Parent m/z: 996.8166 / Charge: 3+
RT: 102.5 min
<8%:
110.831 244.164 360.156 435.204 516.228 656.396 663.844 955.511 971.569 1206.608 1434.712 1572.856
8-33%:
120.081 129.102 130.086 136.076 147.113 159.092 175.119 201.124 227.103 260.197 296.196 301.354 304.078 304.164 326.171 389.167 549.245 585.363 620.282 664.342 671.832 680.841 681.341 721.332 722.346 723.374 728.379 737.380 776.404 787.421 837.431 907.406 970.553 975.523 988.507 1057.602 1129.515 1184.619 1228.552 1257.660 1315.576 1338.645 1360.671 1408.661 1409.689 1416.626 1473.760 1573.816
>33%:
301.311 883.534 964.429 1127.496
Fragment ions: 175.12 -> y1 +R; 304.16 -> y2 +E; 435.20 -> y3 +M; 549.25 -> y4 +N; 620.28 -> y5 +A; 721.33 -> y6 +T; 907.41 -> y7 +W; 964.43 -> y8 +G; 1127.50 -> y9 +Y; 1228.55 -> y10 +T; 1315.58 -> y11 +S; 1416.63 -> y12 +T; 201.12 -> b2 +VT; 883.53 -> b8; 1057.60 -> b10 +SS; 1257.66 -> b12 +PC; 1360.67 -> b13 +C; 680.84 -> b13^2+; 1473.76 -> b14 +I; 737.38 -> b14^2+; 837.43 -> b16^2+ +VT; 296.20 -> b3-H2O; 671.83 -> b13-H2O^2+; 728.38 -> b14-H2O^2+; 304.08 -> internal PCC; 516.23 -> internal PCCIV; 136.08 -> imm Y; 159.09 -> imm W; 681.34 -> b13^2+ isotope
Ranking: {"VTISNRLVSSPCCIVTSTYGWTANMER": 0.99}
Modifications: none
Molecular formula: C127H206N36O41S3
Calculated monoisotopic mass: 2987.4303 Da
Mass error: -0.8 ppm
Protein: Heat shock protein HSP 90-beta (Hsp90ab1, P11499)
Measured neutral mass: 2987.428 Da
Order not fixed by the main ion series: V1-T2, I3-V8, P11-C12

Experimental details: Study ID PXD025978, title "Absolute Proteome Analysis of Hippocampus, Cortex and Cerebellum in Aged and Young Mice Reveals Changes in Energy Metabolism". The sample comes from Mus musculus. Sample details: strain: C57BL/10J; extract: SDS lysate, MED FASP LysC and trypsin digest. The protease used was trypsin. These are HCD spectra acquired on Q Exactive HF.